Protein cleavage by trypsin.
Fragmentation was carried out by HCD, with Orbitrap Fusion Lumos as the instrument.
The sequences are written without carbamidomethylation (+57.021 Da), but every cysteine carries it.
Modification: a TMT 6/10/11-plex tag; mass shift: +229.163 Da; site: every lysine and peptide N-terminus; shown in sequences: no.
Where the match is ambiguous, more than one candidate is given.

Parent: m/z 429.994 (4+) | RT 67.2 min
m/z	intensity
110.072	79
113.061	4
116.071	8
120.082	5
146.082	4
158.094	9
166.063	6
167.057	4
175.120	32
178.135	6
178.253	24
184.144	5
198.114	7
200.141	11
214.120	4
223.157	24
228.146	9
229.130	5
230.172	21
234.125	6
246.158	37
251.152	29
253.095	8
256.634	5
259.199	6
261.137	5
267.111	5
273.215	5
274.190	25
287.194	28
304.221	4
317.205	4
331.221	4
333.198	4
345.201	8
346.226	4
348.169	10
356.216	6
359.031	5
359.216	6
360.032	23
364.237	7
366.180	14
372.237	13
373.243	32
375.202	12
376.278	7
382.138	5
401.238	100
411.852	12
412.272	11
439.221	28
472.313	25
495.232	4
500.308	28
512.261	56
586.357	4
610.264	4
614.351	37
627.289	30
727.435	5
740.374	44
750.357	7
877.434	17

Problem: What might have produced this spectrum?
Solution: GNVNLIHLDHEAR, probability 99%

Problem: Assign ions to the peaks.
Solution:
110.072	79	immonium H
113.061	4	unassigned
116.071	8	unassigned
120.082	5	unassigned
146.082	4	unassigned
158.094	9	y1-NH3+
166.063	6	unassigned
167.057	4	unassigned
175.120	32	y1+
178.135	6	unassigned
178.253	24	unassigned
184.144	5	unassigned
198.114	7	unassigned
200.141	11	unassigned
214.120	4	internal NV
223.157	24	internal IH-CO
228.146	9	y2-H2O+
229.130	5	y2-NH3+
230.172	21	intact tag
234.125	6	unassigned
246.158	37	y2+
251.152	29	internal IH
253.095	8	internal DH
256.634	5	y4++
259.199	6	a1+
261.137	5	unassigned
267.111	5	internal HE
273.215	5	unassigned
274.190	25	unassigned
287.194	28	b1+
304.221	4	unassigned
317.205	4	unassigned
331.221	4	unassigned
333.198	4	unassigned
345.201	8	unassigned
346.226	4	unassigned
348.169	10	unassigned
356.216	6	unassigned
359.031	5	unassigned
359.216	6	unassigned
360.032	23	unassigned
364.237	7	internal LIH
366.180	14	internal HLD
372.237	13	unassigned
373.243	32	a2+
375.202	12	y3+
376.278	7	unassigned
382.138	5	internal DHE
401.238	100	b2+
411.852	12	unassigned
412.272	11	unassigned
439.221	28	y7++
472.313	25	a3+
495.232	4	y4-NH3+
500.308	28	b3+
512.261	56	y4+
586.357	4	a4+
610.264	4	y5-NH3+
614.351	37	b4+
627.289	30	y5+
727.435	5	b5+
740.374	44	y6+
750.357	7	unassigned
877.434	17	y7+